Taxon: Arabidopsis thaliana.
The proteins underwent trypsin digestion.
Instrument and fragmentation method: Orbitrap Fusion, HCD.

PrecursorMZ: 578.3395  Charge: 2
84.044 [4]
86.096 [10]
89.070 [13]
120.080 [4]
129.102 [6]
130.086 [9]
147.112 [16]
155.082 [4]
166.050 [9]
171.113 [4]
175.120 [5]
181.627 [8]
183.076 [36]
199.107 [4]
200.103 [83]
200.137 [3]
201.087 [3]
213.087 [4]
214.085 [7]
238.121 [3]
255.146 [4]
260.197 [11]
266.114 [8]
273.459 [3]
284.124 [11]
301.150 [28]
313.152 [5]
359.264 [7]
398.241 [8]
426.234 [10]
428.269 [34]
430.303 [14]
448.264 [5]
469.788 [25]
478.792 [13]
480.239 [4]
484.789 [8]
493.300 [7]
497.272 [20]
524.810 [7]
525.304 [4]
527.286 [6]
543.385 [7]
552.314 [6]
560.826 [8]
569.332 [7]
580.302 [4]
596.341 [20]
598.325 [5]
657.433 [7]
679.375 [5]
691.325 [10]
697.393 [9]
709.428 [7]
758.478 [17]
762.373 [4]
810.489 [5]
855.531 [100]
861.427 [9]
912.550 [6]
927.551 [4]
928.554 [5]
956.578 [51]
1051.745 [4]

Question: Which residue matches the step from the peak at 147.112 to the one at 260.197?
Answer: A residue mass of 113.084, that of leucine or isoleucine (L/I), matches the observed gap of 113.085.

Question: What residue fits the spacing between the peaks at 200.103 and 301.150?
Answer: They sit 101.047 apart, and that matches threonine (T) (residue mass 101.048).

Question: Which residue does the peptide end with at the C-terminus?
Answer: K = lysine.

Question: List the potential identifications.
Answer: AQTPTNIAVIK
Confidence in the match: 99%

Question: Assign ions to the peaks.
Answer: y1 147.112, y2 260.197, y3 359.264, y4 430.303, y5 543.385, y6 657.433, y7 758.478, y8 855.531, y8^2+ 428.269, y9 956.578, y9^2+ 478.792, b2 200.103, b3 301.150, y1-H2O 129.102, y1-NH3 130.086, y9-H2O^2+ 469.788, b2-NH3 183.076, b3-NH3 284.124, prec-H2O^2+ 569.332, int AV 171.113, int TP 199.107, int PTN 313.152, int NIAV 398.241, int PTNI 426.234, int PTNIA 497.272, int PTNIAV 596.341, Q-NH3 immonium 84.044, L/I immonium 86.096

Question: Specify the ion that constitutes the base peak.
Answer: The signal at m/z 855.531 is annotated y8: the last 8 residues (PTNIAVIK), charge 1+.

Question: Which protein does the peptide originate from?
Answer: Diphosphomevalonate decarboxylase MVD1, peroxisomal (MVD1, O23722), residues 12 to 22 (not unique: other genes encoding it, 6).

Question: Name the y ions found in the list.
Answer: y1, y2, y3, y4, y5, y6, y7, y8 and y9.

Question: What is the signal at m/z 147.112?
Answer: m/z 147.112 is labelled y1, which refers to the last residue (K), charge 1+.